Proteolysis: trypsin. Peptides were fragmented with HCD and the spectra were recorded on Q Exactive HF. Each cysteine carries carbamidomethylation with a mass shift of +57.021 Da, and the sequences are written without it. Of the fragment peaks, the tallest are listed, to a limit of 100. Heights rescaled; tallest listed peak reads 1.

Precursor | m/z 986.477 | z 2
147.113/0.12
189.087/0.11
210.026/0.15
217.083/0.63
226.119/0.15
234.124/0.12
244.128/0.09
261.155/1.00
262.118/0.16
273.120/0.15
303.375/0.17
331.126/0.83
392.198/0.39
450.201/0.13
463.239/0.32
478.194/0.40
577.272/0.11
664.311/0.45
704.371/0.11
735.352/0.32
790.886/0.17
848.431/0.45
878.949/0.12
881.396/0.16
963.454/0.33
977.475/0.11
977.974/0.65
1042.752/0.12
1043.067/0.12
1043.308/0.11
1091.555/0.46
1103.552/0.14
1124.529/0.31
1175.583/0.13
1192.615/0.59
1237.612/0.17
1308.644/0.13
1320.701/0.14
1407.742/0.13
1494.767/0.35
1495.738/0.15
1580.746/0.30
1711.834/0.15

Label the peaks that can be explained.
[(147.11, "y1"), (189.09, "a2"), (217.08, "b2"), (234.12, "internal NF-28"), (244.13, "y2-17"), (261.16, "y2"), (262.12, "internal NF"), (273.12, "internal ASN"), (331.13, "b3"), (392.20, "y3"), (450.20, "a4"), (463.24, "y4"), (478.19, "b4"), (577.27, "y5"), (664.31, "y6"), (704.37, "y13^2"), (735.35, "y7"), (790.89, "b15^2"), (848.43, "y8"), (881.40, "b8"), (963.45, "y9"), (977.48, "precursor-18^2"), (977.97, "precursor-17^2"), (1091.56, "y10"), (1124.53, "b10"), (1175.58, "y11-17"), (1192.62, "y11"), (1237.61, "b11"), (1308.64, "b12"), (1320.70, "y12"), (1407.74, "y13"), (1494.77, "y14"), (1580.75, "b15")]

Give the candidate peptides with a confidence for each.
1) SENFSSKTKDLASNAMNK [high, 99%]